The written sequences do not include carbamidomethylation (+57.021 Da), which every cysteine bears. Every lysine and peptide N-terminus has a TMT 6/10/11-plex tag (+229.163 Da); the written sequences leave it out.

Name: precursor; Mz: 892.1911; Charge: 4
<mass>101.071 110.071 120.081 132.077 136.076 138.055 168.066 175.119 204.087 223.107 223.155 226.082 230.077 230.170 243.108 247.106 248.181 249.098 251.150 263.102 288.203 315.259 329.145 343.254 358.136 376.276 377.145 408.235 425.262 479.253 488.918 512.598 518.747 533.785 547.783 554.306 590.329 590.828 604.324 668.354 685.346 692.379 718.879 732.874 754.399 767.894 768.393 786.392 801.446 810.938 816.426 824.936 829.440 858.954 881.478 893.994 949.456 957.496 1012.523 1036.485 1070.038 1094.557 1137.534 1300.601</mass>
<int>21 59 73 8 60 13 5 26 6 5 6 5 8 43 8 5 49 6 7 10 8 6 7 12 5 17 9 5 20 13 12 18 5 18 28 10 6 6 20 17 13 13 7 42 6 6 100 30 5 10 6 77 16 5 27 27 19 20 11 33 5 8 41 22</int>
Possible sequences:
- LEGYHQHIQEALIFDNQYTSYTMEHLR (confidence 99%)
Chemical formula: C157[13C]4H238N41[15N]O48S
Monoisotopic mass: 3564.7299 Da
Matched intensity: 82%
Bond coverage: 22 of 26
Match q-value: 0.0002
From protein: Actinin alpha 4 (ACTN4, A0A669F440)
Residues: 695-721
Precursor neutral mass: 3564.735 Da
Assignments: {"y1 +R": 175.119, "y2 +L": 288.203, "y3 +H": 425.262, "y4 +E": 554.306, "y5 +M": 685.346, "y6 +T": 786.392, "y7 +Y": 949.456, "y8 +S": 1036.485, "y8++": 518.747, "y9 +T": 1137.534, "y10 +Y": 1300.601, "b1 +L": 343.254, "b4 +EGY": 692.379, "b5 +H": 829.440, "b6 +Q": 957.496, "b6++": 479.253, "b7 +H": 1094.557, "b7++": 547.783, "b8++ +I": 604.324, "b9++ +Q": 668.354, "b10++ +E": 732.874, "b10+++": 488.918, "b11++ +A": 768.393, "b11+++": 512.598, "b12++ +L": 824.936, "b13++ +I": 881.478, "b15++ +FD": 1012.523, "y3-NH3": 408.235, "b12-NH3++": 816.426, "a1": 315.259, "a5": 801.446, "internal-HI-CO": 223.155, "internal-DN": 230.077, "internal-NQ": 243.108, "internal-HI": 251.150, "internal-FD": 263.102, "internal-QEA": 329.145, "internal-DNQ": 358.136, "internal-FDN": 377.145, "Imm-Q": 101.071, "Imm-H": 110.071, "Imm-F": 120.081, "Imm-Y": 136.076, "whole tag": 230.170}

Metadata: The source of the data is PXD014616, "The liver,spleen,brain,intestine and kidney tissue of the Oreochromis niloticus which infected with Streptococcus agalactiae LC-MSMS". Species of origin: Oreochromis niloticus niloticus. Sample conditions: fraction: 10. For digestion, trypsin was used. Note that the data were acquired on Q Exactive with HCD fragmentation.